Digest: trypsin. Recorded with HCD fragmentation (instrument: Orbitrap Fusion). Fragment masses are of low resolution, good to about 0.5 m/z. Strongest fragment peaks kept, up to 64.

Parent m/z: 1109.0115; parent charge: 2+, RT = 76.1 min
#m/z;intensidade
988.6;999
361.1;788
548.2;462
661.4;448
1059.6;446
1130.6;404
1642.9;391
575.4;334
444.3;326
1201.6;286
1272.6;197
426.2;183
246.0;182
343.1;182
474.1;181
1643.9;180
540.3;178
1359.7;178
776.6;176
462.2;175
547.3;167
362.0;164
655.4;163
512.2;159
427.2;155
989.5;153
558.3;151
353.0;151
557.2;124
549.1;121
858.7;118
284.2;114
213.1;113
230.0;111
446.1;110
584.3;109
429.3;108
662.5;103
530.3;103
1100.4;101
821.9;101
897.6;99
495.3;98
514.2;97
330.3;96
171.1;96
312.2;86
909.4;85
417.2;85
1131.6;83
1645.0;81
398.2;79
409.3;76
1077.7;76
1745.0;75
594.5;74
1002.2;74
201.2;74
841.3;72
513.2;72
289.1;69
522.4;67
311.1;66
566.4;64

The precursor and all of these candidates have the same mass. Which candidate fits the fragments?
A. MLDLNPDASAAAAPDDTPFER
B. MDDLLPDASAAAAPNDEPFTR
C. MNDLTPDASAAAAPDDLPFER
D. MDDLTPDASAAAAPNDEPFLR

Option C: MNDLTPDASAAAAPDDLPFER.

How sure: 99%
Labelled peaks: 548.2 y4; 661.4 y5; 776.6 y6; 988.6 y8; 1059.6 y9; 1130.6 y10; 1201.6 y11; 1272.6 y12; 1359.7 y13; 1642.9 y16; 821.9 y16^2; 246.0 b2; 361.1 b3; 474.1 b4; 575.4 b5; 530.3 y4-18; 343.1 b3-18; 557.2 b5-18; 558.3 b5-17; 655.4 b6-17; 841.3 b8-17; 547.3 a5; 1100.4 p-18^2; 362.0 b3 isotope; 549.1 y4 isotope; 662.5 y5 isotope; 989.5 y8 isotope; 1131.6 y10 isotope; 1643.9 y16 isotope